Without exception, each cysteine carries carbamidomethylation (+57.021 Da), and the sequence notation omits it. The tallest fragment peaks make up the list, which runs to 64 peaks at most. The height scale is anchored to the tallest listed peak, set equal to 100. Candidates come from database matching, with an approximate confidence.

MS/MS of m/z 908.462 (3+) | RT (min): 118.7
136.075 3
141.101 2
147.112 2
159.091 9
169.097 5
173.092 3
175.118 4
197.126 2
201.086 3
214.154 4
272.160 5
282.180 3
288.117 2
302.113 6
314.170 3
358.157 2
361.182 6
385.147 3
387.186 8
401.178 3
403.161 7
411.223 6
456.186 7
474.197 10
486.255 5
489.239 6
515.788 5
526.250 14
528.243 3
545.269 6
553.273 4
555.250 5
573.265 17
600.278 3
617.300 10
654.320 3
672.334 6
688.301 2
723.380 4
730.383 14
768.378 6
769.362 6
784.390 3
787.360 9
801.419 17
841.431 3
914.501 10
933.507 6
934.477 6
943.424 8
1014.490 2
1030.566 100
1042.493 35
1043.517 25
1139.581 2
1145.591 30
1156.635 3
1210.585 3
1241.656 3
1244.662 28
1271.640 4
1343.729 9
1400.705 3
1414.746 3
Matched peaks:
1042.493  b10
801.419  y7
526.250  PALED internal
730.383  y6
617.300  y5
914.501  y8
943.424  b9
411.223  PALE internal
489.239  y4
361.182  y3
169.097  b2-18
175.118  y1
314.170  ALE internal
282.180  PAL internal
1400.705  y12
784.390  y7-17
1210.585  b12
841.431  y15^2
1156.635  y10
600.278  y5-17
Rank 1: VSAFHENSAVPALEDIELALQQGER, secure
Monoisotopic mass: 2722.3562 Da; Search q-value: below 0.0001; Neutral mass: 2722.364 Da
Looks chimeric with: WDTAVVDPPLGISSFGR/2 at m/z 908.97, with b2 302.113, b3 403.161, b4 474.197, y5 553.273, b5 573.265, b6 672.334, y7 723.380, b7 787.360, y9 933.507, y10 1030.566, y11 1145.591, y12 1244.662, y13 1343.729

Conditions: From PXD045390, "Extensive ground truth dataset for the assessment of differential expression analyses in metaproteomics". The sample was digested using trypsin. The spectra come from Orbitrap Exploris 480, and fragmentation was by HCD.